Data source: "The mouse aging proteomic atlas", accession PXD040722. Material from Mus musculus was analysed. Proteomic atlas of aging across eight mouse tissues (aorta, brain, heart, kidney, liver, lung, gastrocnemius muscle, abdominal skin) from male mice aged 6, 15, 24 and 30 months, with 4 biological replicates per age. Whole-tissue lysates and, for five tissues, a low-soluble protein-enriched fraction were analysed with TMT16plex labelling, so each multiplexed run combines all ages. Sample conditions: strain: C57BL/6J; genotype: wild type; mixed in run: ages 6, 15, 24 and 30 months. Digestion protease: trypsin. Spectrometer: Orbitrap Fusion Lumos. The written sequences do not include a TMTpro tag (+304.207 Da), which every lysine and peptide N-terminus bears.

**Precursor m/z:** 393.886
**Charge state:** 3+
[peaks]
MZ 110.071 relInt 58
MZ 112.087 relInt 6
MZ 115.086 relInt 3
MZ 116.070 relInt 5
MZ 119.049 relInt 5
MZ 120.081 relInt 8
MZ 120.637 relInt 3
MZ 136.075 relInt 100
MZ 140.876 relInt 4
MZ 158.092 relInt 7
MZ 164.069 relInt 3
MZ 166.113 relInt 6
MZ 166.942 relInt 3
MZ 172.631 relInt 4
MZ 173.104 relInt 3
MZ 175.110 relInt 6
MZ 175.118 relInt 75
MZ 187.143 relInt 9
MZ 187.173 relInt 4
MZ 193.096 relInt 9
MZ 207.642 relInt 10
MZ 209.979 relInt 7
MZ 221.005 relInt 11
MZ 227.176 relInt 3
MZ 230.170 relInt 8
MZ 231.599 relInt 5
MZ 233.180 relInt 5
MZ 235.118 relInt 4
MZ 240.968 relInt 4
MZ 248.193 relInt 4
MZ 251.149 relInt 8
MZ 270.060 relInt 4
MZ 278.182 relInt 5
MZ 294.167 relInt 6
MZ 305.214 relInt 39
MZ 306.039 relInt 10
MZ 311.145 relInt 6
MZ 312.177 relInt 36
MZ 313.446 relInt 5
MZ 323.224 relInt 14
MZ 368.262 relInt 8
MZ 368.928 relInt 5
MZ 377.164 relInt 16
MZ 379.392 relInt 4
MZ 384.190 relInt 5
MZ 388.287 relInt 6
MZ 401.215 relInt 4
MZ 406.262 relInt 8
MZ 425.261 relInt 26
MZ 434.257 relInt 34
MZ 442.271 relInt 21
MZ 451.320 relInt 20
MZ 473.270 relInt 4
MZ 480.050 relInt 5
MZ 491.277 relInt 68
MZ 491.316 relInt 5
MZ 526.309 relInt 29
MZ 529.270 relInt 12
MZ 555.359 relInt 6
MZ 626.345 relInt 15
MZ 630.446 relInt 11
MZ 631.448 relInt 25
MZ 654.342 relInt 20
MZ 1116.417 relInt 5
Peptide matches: {"EGYTLHR": "98%"}
Theoretical neutral mass: 1178.6369 Da; Matched intensity: 62%; Precursor neutral mass: 1178.636 Da
Annotated peaks: 136.075 (imm. Y), 175.118 (y1), 491.277 (b2), 110.071 (imm. H), 305.214 (tag ion), 312.177 (y2), 434.257 (b1), 526.309 (y4), 425.261 (y3), 654.342 (b3), 626.345 (a3), 251.149 (int. LH), 406.262 (a1), 158.092 (y1-NH3), 112.087 (imm. R-NH3), 294.167 (y2-H2O), 473.270 (b2-H2O)